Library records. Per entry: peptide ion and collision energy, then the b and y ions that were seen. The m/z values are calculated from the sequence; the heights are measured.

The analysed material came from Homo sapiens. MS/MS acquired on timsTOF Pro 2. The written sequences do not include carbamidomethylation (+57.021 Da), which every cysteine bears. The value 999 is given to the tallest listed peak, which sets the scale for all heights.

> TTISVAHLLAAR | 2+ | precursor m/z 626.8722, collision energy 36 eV
246.156: 160 <y2>
316.187: 191 <b3>
317.193: 212 <y3>
403.219: 335 <b4>
430.277: 273 <y4>
502.287: 232 <b5>
543.361: 421 <y5>
573.324: 265 <b6>
680.420: 952 <y6>
710.383: 298 <b7>
751.457: 999 <y7>
823.467: 109 <b8>
850.526: 335 <y8>
937.558: 434 <y9>
1007.588: 132 <b10>
1050.642: 339 <y10>
1151.690: 152 <y11>

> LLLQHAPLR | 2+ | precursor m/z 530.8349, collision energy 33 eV
227.175: 495 <b2>
385.256: 246 <y3>
456.293: 411 <y4>
593.352: 931 <y5>
721.410: 334 <y6>
834.494: 999 <y7>
947.578: 113 <y8>

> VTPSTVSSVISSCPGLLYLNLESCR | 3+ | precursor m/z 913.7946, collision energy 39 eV
335.150: 866 <y2>
389.679: 325 <y6^2+>
422.182: 525 <y3>
486.256: 755 <b5>
551.224: 414 <y4>
584.295: 999 <y9^2+>
585.324: 947 <b6>
664.308: 629 <y5>
672.356: 437 <b7>
717.874: 666 <y12^2+>
778.351: 895 <y6>
891.435: 666 <y7>
1054.499: 577 <y8>
1058.573: 496 <b11>
1078.030: 614 <y19^2+>
1167.583: 340 <y9>

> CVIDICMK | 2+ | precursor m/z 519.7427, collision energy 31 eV
278.153: 153 <y2>
373.190: 382 <b3>
438.184: 670 <y3>
488.217: 388 <b4>
551.268: 999 <y4>
666.295: 147 <y5>
779.379: 400 <y6>
878.447: 740 <y7>

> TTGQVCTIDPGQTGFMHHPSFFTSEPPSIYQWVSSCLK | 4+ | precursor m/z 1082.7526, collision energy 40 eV
420.228: 438 <y3>
487.251: 433 <b5>
504.253: 484 <y8^2+>
507.260: 461 <y4>
585.784: 474 <y9^2+>
594.292: 210 <y5>
693.360: 333 <y6>
734.369: 584 <y12^2+>
748.329: 721 <b7>
782.895: 999 <y13^2+>
879.439: 210 <y7>
916.409: 661 <b17^2+>
976.440: 192 <b9>
1007.498: 379 <y8>
1073.493: 114 <b10>
1150.515: 438 <b21^2+>
1170.561: 356 <y9>
1283.645: 338 <y10>
1382.610: 251 <b25^2+>
1564.783: 178 <y13>

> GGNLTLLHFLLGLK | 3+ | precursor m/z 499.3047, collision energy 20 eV
229.093: 271 <b3>
342.177: 478 <b4>
414.261: 397 <y7^2+>
430.302: 289 <y4>
470.803: 444 <y8^2+>
527.345: 397 <y9^2+>
543.386: 381 <y5>
577.868: 999 <y10^2+>
634.410: 799 <y11^2+>
690.455: 257 <y6>
691.432: 413 <y12^2+>
719.943: 350 <y13^2+>
827.514: 280 <y7>
940.598: 183 <y8>

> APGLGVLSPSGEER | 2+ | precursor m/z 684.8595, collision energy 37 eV
495.293: 562 <b6>
577.258: 462 <y5>
674.310: 431 <y6>
761.342: 999 <y7>
874.427: 456 <y8>
973.495: 144 <y9>
1030.516: 618 <y10>
1143.600: 125 <y11>

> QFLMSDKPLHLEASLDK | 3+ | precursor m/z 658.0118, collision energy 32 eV
276.134: 637 <b2>
375.224: 652 <y3>
389.218: 556 <b3>
456.743: 948 <y8^2+>
462.256: 449 <y4>
530.778: 484 <b9^2+>
533.293: 459 <y5>
625.859: 642 <y11^2+>
662.336: 382 <y6>
683.372: 560 <y12^2+>
726.888: 581 <y13^2+>
775.420: 372 <y7>
792.409: 617 <y14^2+>
848.951: 454 <y15^2+>
912.479: 341 <y8>
913.461: 235 <b16^2+>
922.485: 658 <y16^2+>
1122.615: 999 <y10>
1250.710: 224 <y11>

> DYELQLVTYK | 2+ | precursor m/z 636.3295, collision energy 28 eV
279.098: 559 <b2>
310.176: 659 <y2>
408.140: 455 <b3>
411.224: 920 <y3>
510.292: 583 <y4>
521.224: 310 <b4>
623.376: 707 <y5>
649.283: 565 <b5>
751.435: 902 <y6>
762.367: 373 <b6>
861.435: 640 <b7>
864.519: 999 <y7>
962.483: 185 <b8>
993.562: 568 <y8>
1125.546: 276 <b9>

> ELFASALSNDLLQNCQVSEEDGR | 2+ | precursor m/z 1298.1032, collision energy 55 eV
390.202: 999 <b3>
461.239: 379 <b4>
476.210: 999 <y4>
548.271: 219 <b5>
605.253: 550 <y5>
619.309: 470 <b6>
692.285: 593 <y6>
732.393: 326 <b7>
791.353: 513 <y7>
819.425: 561 <b8>
919.412: 299 <y8>
933.468: 534 <b9>
1048.495: 486 <b10>
1079.442: 438 <y9>
1161.579: 374 <b11>
1193.485: 556 <y10>
1274.663: 299 <b12>
1321.544: 716 <y11>
1516.764: 337 <b14>

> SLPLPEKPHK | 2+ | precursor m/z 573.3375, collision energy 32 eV
284.172: 256 <y2>
381.224: 277 <y3>
509.319: 330 <y4>
735.415: 999 <y6>
848.499: 235 <y7>
945.552: 333 <y8>